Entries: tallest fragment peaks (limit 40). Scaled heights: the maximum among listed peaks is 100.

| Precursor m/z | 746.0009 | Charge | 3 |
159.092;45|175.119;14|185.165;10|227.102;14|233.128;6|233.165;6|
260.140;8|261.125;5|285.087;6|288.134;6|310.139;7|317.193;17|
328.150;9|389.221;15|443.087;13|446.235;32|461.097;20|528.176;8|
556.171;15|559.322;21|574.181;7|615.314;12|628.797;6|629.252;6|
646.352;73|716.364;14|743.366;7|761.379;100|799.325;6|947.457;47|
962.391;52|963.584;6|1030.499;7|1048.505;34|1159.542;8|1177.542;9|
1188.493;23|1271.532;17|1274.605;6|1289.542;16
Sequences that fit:
1. C[+39.9949]DDSIKPYPETWDSLEAAR [moderate]
Peaks accounted for:
159.092;45 [imm(W)]|175.119;14 [y1]|185.165;10 [n/a]|227.102;14 [int PE]|233.128;6 [int PY-CO]|233.165;6 [n/a]|
260.140;8 [int TW-CO]|261.125;5 [int PY]|285.087;6 [n/a]|288.134;6 [int TW]|310.139;7 [int PET-H2O]|317.193;17 [y3]|
328.150;9 [int PET]|389.221;15 [int KPY]|443.087;13 [b4-H2O]|446.235;32 [y4]|461.097;20 [b4]|528.176;8 [n/a]|
556.171;15 [b5-H2O]|559.322;21 [y5]|574.181;7 [b5]|615.314;12 [n/a]|628.797;6 [y11-H2O++]|629.252;6 [int PETWD]|
646.352;73 [y6]|716.364;14 [n/a]|743.366;7 [y7-H2O]|761.379;100 [y7]|799.325;6 [b7]|947.457;47 [y8]|
962.391;52 [b8]|963.584;6 [n/a]|1030.499;7 [y9-H2O]|1048.505;34 [y9]|1159.542;8 [y10-H2O]|1177.542;9 [y10]|
1188.493;23 [b10]|1271.532;17 [b11-H2O]|1274.605;6 [y11]|1289.542;16 [b11]

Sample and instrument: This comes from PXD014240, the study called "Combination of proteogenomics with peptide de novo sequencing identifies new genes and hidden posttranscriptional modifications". Organism of origin: Sordaria macrospora. Proteogenomics study refining the genome annotation of the model fungus Sordaria macrospora by combining database searches, six-frame translation and de novo peptide sequencing. Wild-type mycelium was grown in different media (BMM, CM, SWG) and for different times (2 to 7 days) to cover developmental and physiological states, including detection of A-to-I RNA editing events. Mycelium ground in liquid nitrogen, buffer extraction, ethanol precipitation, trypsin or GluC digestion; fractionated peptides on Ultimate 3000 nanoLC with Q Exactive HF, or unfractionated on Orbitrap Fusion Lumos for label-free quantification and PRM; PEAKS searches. Sample conditions: strain: R19027 (wild type); genotype: wild type; genome: PRJNA391581; material: mycelium; time: 7 days; medium: BMM liquid medium; method: trypsin digestion, pH 8. Proteolysis was carried out with trypsin.